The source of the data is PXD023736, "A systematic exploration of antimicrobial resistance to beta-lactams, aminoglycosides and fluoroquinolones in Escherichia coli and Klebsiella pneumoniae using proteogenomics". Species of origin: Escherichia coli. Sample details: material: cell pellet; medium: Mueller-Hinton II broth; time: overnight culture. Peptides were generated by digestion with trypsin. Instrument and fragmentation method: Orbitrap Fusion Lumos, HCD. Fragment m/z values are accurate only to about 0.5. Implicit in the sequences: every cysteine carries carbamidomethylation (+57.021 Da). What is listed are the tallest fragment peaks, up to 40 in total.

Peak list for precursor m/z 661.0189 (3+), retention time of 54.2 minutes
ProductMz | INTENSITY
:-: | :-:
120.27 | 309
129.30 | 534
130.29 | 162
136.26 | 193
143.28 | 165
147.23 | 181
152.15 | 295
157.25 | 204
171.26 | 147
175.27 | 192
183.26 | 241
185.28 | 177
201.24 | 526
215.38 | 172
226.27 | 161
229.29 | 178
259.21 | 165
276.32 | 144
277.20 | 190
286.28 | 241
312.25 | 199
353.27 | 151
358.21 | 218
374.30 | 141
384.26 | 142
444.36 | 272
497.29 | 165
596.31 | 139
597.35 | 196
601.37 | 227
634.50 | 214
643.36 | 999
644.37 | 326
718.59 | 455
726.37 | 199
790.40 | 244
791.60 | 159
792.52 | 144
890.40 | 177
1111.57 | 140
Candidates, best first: {"EVAVFPAGVADKYW(+3.99)PTVK": "35%"}
Precursor neutral mass: 1980.035 Da
Ion assignments: 120.27: imm(F), 129.30: y1-H2O, 136.26: imm(Y), 147.23: y1, 201.24: a2, 229.29: b2 or y2-NH3, 444.36: y4, 634.50: y5, 643.36: b6, 644.37: b6+i, 718.59: y13(2+), 1111.57: y9